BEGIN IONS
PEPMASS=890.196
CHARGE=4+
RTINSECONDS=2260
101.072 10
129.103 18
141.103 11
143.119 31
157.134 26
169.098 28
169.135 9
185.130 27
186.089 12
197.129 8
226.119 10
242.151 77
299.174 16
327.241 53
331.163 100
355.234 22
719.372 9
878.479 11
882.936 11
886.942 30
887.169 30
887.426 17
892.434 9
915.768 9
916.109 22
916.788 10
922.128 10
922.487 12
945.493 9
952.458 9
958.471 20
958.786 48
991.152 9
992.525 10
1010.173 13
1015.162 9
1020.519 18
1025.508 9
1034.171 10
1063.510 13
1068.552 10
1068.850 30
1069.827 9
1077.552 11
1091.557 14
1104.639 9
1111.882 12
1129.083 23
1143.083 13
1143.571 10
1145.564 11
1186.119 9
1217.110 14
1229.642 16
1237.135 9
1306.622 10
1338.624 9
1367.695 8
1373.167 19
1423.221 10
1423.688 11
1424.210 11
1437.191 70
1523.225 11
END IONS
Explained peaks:
* 331.163 = y4
* 1077.552 = y21 2+
* 185.130 = b2
* 242.151 = b3
* 355.234 = b4
* 1010.173 = b28 3+
* 1068.552 = y21-H2O 2+
* 157.134 = a2
* 327.241 = a4
* 226.119 = internal PAG
* 101.072 = immonium Q
What it could be:
1) ALGIPVMDEDEFSRWLAGRAKETAPSEAAQPAGS: tentative

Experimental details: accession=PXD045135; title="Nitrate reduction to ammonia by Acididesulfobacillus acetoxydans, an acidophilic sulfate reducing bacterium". The origin of the sample is Acididesulfobacillus acetoxydans. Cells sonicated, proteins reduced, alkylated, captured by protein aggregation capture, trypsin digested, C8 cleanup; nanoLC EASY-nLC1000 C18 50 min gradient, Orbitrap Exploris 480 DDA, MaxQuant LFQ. Sample conditions: strain: DSM 29876; material: cells; medium: anoxic basal medium with glycerol and yeast extract; time: mid-exponential phase; treatment: nitrate as electron acceptor (20 mM nitrate). For digestion, trypsin was used. Setup: Orbitrap Exploris 480, HCD.